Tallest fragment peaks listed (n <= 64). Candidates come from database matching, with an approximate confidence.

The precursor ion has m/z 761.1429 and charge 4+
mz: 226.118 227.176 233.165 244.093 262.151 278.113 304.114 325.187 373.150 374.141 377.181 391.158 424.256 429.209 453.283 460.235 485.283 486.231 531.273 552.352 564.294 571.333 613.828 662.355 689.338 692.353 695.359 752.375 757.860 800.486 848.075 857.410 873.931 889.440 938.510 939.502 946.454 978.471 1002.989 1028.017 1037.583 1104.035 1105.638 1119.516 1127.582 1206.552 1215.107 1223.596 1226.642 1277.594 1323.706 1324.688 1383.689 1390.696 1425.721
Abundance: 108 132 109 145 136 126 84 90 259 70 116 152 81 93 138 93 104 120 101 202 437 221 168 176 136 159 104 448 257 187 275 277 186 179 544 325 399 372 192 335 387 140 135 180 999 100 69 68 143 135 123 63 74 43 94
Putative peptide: GEWIKPGAVVIDCGINYVPDDTKPNGRK
Chance of being right: 90%
Modifications: none
Chemical formula: C135H213N37O41S
Monoisotopic mass: 3040.5440 Da
Mass error: -0.5 ppm
Share of listed intensity explained: 48%
Cleavages seen: 11 of 27
Protein: C-1-tetrahydrofolate synthase, cytoplasmic (Mthfd1, Q922D8)
Order taken from the database: G1-W3, K5-V9, D12-G14, P19-K23, P24-K28
Identified fragments: 1127.582 [y(10)], 938.510 [b(9)], 752.375 [y(13)^2+], 564.294 [y(10)^2+], 946.454 [y(17)^2+], 1037.583 [b(10)], 373.150 [b(3)], 571.333 [y(5)], 1002.989 [y(18)^2+], 613.828 [y(11)^2+], 1226.642 [y(11)], 278.113 [int NY], 486.231 [b(4)], 377.181 [int NYV], 226.118 [int PGA], 695.359 [y(12)^2+], 1425.721 [b(14)], 325.187 [int PGAV], 424.256 [int PGAVV]

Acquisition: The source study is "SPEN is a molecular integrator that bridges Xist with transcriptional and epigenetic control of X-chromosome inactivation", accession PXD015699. Species of origin: Mus musculus. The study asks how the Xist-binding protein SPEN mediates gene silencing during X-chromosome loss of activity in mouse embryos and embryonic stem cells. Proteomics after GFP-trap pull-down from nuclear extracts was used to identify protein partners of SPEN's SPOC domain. Sample conditions: material: nuclear extract; extract: GFP-trap immunoprecipitate. The proteins underwent trypsin digestion. Spectra from Q Exactive HF-X, fragmentation method HCD.